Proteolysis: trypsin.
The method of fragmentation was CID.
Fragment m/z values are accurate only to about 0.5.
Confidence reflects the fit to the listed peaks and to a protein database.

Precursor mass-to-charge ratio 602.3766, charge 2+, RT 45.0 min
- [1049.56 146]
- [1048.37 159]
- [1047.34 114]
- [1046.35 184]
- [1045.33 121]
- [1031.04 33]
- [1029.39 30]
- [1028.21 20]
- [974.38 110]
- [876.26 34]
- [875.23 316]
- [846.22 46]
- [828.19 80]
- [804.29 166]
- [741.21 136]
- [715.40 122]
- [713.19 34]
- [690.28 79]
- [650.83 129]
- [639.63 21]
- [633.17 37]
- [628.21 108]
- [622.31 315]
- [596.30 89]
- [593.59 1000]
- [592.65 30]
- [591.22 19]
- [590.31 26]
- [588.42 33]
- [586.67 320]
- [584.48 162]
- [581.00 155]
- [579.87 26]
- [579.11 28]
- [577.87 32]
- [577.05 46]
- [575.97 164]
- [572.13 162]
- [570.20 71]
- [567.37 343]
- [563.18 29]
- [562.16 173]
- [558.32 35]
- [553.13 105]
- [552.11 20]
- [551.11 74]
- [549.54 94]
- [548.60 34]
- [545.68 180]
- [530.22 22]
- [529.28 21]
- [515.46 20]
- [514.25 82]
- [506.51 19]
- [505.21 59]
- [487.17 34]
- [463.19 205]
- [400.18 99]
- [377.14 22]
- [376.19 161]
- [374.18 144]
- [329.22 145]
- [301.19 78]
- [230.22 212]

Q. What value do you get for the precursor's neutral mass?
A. 1202.739 Da. Working: subtract the proton mass 1.00728 from the m/z, then multiply by 2.

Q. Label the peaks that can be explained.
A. 376.19 [y1] | 463.19 [y2] | 690.28 [y4] | 804.29 [y5] | 875.23 [y6] | 329.22 [b1] | 400.18 [b2] | 514.25 [b3] | 628.21 [b4] | 741.21 [b5] | 828.19 [b6] | 558.32 [y3-H2O] | 301.19 [a1] | 713.19 [a5] | 593.59 [prec-H2O++] | 377.14 [y1 isotope] | 876.26 [y6 isotope]

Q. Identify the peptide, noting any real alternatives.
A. [TMT6plex]-VANNISK[TMT6plex] (confidence 0.98)

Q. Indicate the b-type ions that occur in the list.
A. b1, b2, b3, b4, b5 and b6.